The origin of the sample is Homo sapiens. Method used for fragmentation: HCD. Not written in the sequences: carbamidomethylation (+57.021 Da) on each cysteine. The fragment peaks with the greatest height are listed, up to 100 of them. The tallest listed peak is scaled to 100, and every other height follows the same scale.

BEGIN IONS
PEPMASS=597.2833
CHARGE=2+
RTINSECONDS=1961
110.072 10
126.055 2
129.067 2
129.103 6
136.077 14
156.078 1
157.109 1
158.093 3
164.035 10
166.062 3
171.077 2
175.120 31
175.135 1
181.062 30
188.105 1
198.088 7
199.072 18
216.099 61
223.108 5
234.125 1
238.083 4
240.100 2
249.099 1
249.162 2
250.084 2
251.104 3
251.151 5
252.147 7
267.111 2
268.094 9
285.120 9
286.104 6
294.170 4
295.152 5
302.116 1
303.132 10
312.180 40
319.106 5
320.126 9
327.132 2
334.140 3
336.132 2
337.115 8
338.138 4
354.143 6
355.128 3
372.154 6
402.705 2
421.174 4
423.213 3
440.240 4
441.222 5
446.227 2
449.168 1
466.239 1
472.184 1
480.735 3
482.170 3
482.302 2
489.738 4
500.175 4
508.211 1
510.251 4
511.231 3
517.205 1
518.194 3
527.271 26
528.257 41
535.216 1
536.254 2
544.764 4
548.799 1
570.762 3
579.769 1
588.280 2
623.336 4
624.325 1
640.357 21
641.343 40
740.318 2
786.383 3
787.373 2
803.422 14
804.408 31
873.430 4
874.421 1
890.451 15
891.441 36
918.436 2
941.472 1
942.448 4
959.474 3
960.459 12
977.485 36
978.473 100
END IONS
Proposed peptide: SQSSYLSQ(deam)HR - 0.99
Modifications: deamidation on Q8
Molecular formula: C49H76N16O19
Mass error: +4.0 ppm
Protein match: Zinc finger protein 232 (ZNF232, Q9UNY5)
Residues: 397-406
Organism: Homo sapiens
Precursor neutral mass: 1192.552 Da
Order not shown by the fragments: S1-Q2
Marked peaks:
110.07 → H immonium
136.08 → Y immonium
157.11 → y1-H2O
158.09 → y1-NH3
175.12 → y1
188.11 → a2
198.09 → b2-H2O
199.07 → b2-NH3
216.10 → b2
223.11 → internal-SY-CO
251.10 → internal-SY
267.11 → internal-Q(deam)H
285.12 → b3-H2O
286.10 → b3-NH3
294.17 → y2-H2O
295.15 → y2-NH3
303.13 → b3
312.18 → y2
320.13 → internal-SSY-H2O
336.13 → internal-SQ(deam)H-H2O
338.14 → internal-SSY
354.14 → internal-SQ(deam)H
372.15 → b4-H2O
402.71 → y6++
423.21 → y3-H2O
441.22 → y3
446.23 → y7++
480.74 → y8-H2O++
489.74 → y8++
510.25 → y4-H2O
511.23 → y4-NH3
528.26 → y4
535.22 → b5-H2O
544.76 → y9-H2O++
588.28 → parent-H2O++
623.34 → y5-H2O
641.34 → y5
787.37 → y6-NH3
804.41 → y6
873.43 → y7-H2O
874.42 → y7-NH3
891.44 → y7
960.46 → y8-H2O
978.47 → y8